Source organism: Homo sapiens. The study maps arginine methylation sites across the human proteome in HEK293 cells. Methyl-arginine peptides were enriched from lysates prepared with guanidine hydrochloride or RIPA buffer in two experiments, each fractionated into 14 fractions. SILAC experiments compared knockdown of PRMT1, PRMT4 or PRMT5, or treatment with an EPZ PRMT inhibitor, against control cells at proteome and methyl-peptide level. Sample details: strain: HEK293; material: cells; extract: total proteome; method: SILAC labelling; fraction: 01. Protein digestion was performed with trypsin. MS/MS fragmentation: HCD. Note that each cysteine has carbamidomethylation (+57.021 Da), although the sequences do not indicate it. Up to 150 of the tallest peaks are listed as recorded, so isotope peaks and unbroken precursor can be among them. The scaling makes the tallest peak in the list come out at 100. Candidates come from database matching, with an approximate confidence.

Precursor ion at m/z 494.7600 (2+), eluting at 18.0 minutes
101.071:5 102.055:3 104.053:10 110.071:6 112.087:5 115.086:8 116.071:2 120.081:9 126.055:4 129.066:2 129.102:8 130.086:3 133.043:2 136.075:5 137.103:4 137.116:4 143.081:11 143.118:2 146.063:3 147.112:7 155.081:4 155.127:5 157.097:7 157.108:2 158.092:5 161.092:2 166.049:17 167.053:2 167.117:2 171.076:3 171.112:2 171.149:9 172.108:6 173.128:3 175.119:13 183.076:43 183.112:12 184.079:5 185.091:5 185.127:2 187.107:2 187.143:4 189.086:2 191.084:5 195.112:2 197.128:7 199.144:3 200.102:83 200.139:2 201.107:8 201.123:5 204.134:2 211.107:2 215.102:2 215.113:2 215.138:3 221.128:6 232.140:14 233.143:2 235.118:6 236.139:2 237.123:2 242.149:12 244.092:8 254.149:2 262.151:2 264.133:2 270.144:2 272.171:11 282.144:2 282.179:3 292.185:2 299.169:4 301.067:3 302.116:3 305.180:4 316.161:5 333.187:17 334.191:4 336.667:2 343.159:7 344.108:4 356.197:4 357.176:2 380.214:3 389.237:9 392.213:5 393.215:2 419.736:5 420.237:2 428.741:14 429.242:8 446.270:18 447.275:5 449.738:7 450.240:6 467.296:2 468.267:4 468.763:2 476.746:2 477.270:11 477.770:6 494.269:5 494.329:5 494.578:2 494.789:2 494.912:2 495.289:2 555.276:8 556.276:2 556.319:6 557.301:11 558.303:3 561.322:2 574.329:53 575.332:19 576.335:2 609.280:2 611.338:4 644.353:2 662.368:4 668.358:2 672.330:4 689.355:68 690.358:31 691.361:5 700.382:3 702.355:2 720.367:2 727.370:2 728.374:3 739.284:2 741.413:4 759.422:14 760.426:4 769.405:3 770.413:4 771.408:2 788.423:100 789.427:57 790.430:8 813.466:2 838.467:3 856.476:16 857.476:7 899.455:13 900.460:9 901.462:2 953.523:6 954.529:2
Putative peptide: AQVDQLTGR at M+1
Match confidence: 90%
Modifications: none
Theoretical neutral mass: 986.5145 Da
Intensity explained: 61%
Backbone bonds with an ion: 7 of 8
Species: Homo sapiens
Measured neutral mass: 987.505 Da (M+1 peak)
Annotated peaks: 788.423 y7+; 200.102 b2+; 689.355 y6+; 789.427 y7+ M+1; 574.329 y5+; 183.076 b2-NH3+; 690.358 y6+ M+1; 575.332 y5+ M+1; 446.270 y4+; 333.187 y3+; 232.140 y2+; 899.455 y8-NH3+; 175.119 y1+; 242.149 int(QL); 557.301 y5-NH3+; 900.460 y8-NH3+ M+1; 790.430 y7+ M+2; 244.092 int(DQ); 201.107 b2+ M+1; 449.738 y8-H2O++; 343.159 int(QVD); 197.128 int(LT-H2O); 556.319 y5-H2O+; 172.108 a2+; 450.240 y8-H2O++ M+1; 158.092 y1-NH3+; 101.071 immonium Q; 447.275 y4+ M+1; 112.087 immonium R-NH3; 316.161 y3-NH3+; 691.361 y6+ M+2; 184.079 b2-NH3+ M+1; 672.330 y6-NH3+; 770.413 y7-H2O+; 299.169 b3+; 334.191 y3+ M+1; 187.143 int(LT-CO); 215.138 int(LT); 558.303 y5-NH3+ M+1; 215.102 int(VD); 357.176 int(DQL); 282.144 b3-NH3+; 215.113 y2-NH3+; 576.335 y5+ M+2; 157.108 y1-H2O+; 233.143 y2+ M+1; 336.667 y6-NH3++; 901.462 y8-NH3+ M+2; 187.107 int(VD-CO)